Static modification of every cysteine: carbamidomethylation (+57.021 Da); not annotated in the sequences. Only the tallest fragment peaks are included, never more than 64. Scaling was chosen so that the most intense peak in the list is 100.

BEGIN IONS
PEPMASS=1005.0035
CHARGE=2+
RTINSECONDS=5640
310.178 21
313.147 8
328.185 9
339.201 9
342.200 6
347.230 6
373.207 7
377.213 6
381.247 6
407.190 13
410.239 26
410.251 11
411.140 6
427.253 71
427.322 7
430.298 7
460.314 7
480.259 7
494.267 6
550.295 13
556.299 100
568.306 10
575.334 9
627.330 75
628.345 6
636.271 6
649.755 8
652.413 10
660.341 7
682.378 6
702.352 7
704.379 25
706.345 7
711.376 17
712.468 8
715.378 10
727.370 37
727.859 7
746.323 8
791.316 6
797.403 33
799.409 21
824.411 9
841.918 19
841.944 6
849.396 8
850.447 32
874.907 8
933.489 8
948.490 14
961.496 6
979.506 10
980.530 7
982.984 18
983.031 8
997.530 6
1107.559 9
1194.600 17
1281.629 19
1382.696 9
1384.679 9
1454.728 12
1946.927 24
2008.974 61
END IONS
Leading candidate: [Acetyl]-ATLVEATSSQQFEDLLSK
P(correct): 0.99
PTMs: acetylation on the N-terminus | Elemental formula: C87H141N21O33 | Theoretical neutral mass: 2008.0001 Da | Explained intensity: 49% | Cleavages seen: 13 of 17 | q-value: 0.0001 | Order not shown by the fragments: T2-L3, Q11-F12, L16-K18
Ion assignments: 310.178 is b3-H2O, 328.185 is b3, 342.200 is internal LVE, 347.230 is y3, 427.253 is b4, 460.314 is y4, 556.299 is b5, 575.334 is y5, 627.330 is b6, 704.379 is y6, 727.370 is y13²⁺, 797.403 is b8-H2O, 948.490 is y17²⁺, 961.496 is y8-H2O, 979.506 is y8, 1107.559 is y9, 1194.600 is y10, 1281.629 is y11, 1382.696 is y12

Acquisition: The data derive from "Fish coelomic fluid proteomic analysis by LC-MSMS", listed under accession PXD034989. Protein digestion was performed with trypsin. The instrument used was timsTOF Pro.